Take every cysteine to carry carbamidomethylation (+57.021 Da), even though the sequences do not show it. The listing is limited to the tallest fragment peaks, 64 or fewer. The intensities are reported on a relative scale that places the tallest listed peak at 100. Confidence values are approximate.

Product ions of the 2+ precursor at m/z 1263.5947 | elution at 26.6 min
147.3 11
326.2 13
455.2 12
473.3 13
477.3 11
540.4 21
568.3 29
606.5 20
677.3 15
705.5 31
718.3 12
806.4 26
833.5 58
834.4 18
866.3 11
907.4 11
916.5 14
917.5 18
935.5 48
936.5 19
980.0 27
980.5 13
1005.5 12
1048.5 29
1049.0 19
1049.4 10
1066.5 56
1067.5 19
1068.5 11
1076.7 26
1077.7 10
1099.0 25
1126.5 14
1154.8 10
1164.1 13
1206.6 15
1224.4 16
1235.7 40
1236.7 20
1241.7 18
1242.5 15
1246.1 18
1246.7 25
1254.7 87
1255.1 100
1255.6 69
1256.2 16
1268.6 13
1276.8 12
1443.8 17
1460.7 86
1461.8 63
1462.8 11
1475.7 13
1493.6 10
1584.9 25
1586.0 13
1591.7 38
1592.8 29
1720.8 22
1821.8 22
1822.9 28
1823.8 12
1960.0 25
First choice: SIETHHTEMPSAEAGDNIGFNLR
Posterior probability: 99%
Modified residues: none | Elemental formula: C106H164N32O38S | Calculated monoisotopic mass: 2525.1605 Da | Precursor error: +5.7 ppm | Matched intensity: 60% | Bonds covered: 11 of 22 | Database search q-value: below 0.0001 | Neutral mass: 2525.175 Da
Ions assigned:
147.3 11 none
326.2 13 none
455.2 12 none
473.3 13 none
477.3 11 none
540.4 21 a5
568.3 29 b5
606.5 20 y5
677.3 15 a6
705.5 31 b6
718.3 12 none
806.4 26 b7
833.5 58 y7
834.4 18 y7 isotope
866.3 11 none
907.4 11 a8
916.5 14 none
917.5 18 b8-H2O
935.5 48 b8
936.5 19 b8 isotope
980.0 27 y18++
980.5 13 none
1005.5 12 y9
1048.5 29 b9-H2O
1049.0 19 none
1049.4 10 none
1066.5 56 b9
1067.5 19 b9 isotope
1068.5 11 none
1076.7 26 y10
1077.7 10 y10 isotope
1099.0 25 y20++
1126.5 14 none
1154.8 10 none
1164.1 13 none
1206.6 15 none
1224.4 16 none
1235.7 40 none
1236.7 20 none
1241.7 18 none
1242.5 15 none
1246.1 18 none
1246.7 25 none
1254.7 87 precursor-H2O++
1255.1 100 none
1255.6 69 none
1256.2 16 none
1268.6 13 none
1276.8 12 y12
1443.8 17 y14-NH3
1460.7 86 y14
1461.8 63 y14 isotope
1462.8 11 none
1475.7 13 none
1493.6 10 none
1584.9 25 none
1586.0 13 none
1591.7 38 y15
1592.8 29 y15 isotope
1720.8 22 y16
1821.8 22 y17
1822.9 28 y17 isotope
1823.8 12 none
1960.0 25 b19-H2O

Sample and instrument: Organism(s): Nitrosopumilus maritimus SCM1. For digestion, trypsin was used. Measurements were performed with Orbitrap Fusion as the instrument. Fragment masses are of low resolution, good to about 0.5 m/z.